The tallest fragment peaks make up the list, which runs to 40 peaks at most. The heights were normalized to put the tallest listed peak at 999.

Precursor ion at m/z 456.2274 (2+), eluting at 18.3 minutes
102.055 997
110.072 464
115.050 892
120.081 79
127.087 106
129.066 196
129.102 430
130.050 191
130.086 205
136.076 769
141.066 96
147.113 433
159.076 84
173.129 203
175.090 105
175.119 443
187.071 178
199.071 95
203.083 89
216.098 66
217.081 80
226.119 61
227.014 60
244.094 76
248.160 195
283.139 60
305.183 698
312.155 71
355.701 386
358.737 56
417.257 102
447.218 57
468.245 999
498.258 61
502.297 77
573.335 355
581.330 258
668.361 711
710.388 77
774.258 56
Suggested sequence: GGESIYGTK (prob. 99%)
Modifications: none | Chemical formula: C39H62N10O15 | Mass error: +0.7 ppm | Explained intensity: 69% | Bonds covered: 7 of 8 | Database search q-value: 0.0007 | Order not fixed by the main ion series: none
Peak identities: 102.055 imm(E), 115.050 b2, 129.102 y1-H2O, 130.086 y1-NH3, 136.076 imm(Y), 141.066 internal-GT-H2O, 147.113 y1, 159.076 internal-GT, 187.071 internal-GE, 199.071 internal-ES-H2O, 216.098 a3, 217.081 internal-ES, 244.094 b3, 248.160 y2, 305.183 y3, 447.218 precursor-H2O++, 468.245 y4, 581.330 y5, 668.361 y6

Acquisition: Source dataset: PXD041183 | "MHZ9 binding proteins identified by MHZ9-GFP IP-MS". This one is from Oryza sativa. Sample details: material: etiolated seedlings; treatment: ethylene; dose: 10 μL/L; time: 8 h ethylene, 2-day-old seedlings; extract: GFP-Trap immunoprecipitation. For digestion, trypsin was used. The peptides were measured on Q Exactive.